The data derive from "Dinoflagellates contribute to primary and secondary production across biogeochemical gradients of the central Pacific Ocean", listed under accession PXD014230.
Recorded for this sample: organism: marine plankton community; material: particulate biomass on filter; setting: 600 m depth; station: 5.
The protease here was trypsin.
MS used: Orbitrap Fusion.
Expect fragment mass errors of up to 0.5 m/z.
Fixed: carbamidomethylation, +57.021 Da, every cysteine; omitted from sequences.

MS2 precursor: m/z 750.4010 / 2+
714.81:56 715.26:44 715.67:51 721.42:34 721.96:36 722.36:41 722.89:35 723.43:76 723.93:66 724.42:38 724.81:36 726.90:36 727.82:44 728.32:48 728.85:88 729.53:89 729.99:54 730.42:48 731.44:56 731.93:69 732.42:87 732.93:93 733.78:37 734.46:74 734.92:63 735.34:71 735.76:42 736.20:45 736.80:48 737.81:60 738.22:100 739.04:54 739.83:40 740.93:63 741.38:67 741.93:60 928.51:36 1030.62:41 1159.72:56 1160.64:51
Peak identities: 1030.62: y9+ | 1159.72: y10+ +E | 741.38: p-H2O++ | 1160.64: y10+ M+1
Best hit: NLLEAQEEIAELK - 0.60; alternatively LAREINAEATAQGR - 0.05; alternatively something else - 0.35
The fragments do not clearly separate these candidates.
Neutral mass: 1498.787 Da